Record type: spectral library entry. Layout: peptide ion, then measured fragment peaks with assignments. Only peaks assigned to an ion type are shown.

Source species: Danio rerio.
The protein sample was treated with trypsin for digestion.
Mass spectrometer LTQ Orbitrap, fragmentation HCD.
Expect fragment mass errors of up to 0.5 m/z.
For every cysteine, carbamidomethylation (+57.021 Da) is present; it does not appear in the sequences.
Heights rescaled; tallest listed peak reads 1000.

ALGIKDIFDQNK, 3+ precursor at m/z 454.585
- 129.0 = 1000 [y1-H2O]
- 147.1 = 104 [y1]
- 157.0 = 639 [a2]
- 185.1 = 89 [b2]
- 243.0 = 117 [y2-H2O]
- 244.1 = 243 [y2-NH3]
- 261.2 = 310 [y2]
- 371.2 = 83 [y3-H2O]
- 372.2 = 195 [y3-NH3]
- 389.2 = 91 [y3]
- 486.1 = 51 [y4-H2O]
- 504.2 = 238 [y4]
- 505.2 = 52 [y4+i]
- 598.3 = 39 [b6]
- 634.3 = 54 [y5-NH3]
- 646.0 = 46 [y11^2]
- 651.2 = 185 [y5]
- 652.1 = 59 [y5+i]
- 764.5 = 89 [y6]
- 765.5 = 31 [y6+i]
- 879.4 = 91 [y7]
- 1007.5 = 40 [y8]
Assignment confidence: high, 99%